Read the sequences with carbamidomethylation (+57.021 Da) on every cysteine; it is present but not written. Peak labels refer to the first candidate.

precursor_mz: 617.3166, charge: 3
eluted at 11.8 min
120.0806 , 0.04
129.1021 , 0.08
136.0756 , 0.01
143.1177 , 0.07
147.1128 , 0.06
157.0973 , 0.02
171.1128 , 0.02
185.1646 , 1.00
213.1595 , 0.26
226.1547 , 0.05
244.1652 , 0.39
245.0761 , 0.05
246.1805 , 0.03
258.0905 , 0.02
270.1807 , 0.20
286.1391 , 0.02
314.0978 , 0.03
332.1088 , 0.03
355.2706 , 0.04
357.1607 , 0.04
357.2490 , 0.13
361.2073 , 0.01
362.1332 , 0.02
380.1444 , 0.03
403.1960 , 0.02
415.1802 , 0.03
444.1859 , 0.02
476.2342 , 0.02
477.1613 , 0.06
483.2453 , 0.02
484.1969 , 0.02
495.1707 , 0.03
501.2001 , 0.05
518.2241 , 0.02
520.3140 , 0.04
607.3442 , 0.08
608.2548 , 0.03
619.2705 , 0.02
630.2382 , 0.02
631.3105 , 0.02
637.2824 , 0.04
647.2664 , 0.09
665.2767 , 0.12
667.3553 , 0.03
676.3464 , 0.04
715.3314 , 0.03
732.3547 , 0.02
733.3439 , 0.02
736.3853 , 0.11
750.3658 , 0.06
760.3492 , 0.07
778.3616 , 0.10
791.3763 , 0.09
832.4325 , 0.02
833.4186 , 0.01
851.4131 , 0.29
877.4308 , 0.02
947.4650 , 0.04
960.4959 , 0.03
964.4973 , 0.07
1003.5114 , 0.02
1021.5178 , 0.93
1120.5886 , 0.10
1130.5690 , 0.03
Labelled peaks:
147.11: y1
246.18: y2
361.21: y3
476.23: y4
676.35: y6
791.38: y7
947.47: y9
832.43: b7
960.50: b9
631.31: b12++
129.10: y1-H2O
667.36: b6-H2O
120.08: imm(F)
Candidate: KLPCVSFAGVDSLDDVK (prob. 0.90)
Mods: only the fixed ones | Elemental formula: C81H132N20O27S | Calculated monoisotopic mass: 1848.9292 Da | Backbone bonds with an ion: 10 of 16 | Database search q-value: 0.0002 | Precursor neutral mass: 1848.928 Da | Order taken from the database: K1-F7

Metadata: Recorded for this sample: material: cells. Enzyme: trypsin. Instrument for these spectra: Orbitrap Fusion Lumos.